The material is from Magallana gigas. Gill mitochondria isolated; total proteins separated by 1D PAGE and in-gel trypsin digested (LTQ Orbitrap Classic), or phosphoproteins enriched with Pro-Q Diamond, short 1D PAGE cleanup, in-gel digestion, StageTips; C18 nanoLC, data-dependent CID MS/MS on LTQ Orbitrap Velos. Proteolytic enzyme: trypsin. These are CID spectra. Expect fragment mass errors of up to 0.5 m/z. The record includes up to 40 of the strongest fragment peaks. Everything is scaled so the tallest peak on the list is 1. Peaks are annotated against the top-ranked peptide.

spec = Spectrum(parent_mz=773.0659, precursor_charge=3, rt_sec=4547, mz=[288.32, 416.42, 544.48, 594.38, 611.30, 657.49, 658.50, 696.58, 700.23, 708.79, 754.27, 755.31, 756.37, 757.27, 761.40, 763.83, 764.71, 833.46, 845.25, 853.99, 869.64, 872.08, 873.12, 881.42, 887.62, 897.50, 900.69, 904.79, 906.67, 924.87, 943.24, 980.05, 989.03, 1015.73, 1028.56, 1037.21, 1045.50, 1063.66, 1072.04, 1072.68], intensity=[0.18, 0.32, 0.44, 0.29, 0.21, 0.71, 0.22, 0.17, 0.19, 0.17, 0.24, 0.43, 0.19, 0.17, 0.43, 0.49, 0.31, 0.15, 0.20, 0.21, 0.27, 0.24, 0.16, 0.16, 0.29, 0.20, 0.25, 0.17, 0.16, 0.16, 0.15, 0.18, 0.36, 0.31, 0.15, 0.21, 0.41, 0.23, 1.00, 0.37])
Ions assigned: 288.32 (y2+) | 416.42 (y3+) | 544.48 (y4+) | 657.49 (y5+) | 900.69 (y7+) | 853.99 (y14++) | 989.03 (y17++) | 1045.50 (y18++) | 887.62 (b16++) | 1015.73 (b18++) | 1072.04 (b19++) | 845.25 (y14-H2O++) | 594.38 (b11++ or b6-NH3+) | 696.58 (y11++ or a7+) | 658.50 (y5+ 13C)
Hits:
#1 NLLNGVLDSFNTEQDLQQLR (0.90)
PTMs: none
Chemical formula: C99H161N29O35
Precursor mass error: +2.1 ppm
Share of listed intensity explained: 48%
Bond coverage: 9 of 19
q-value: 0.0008
Measured neutral mass: 2316.176 Da
Residues the ladder does not order: N1-L2, N4-V6, L7-E13, Q14-D15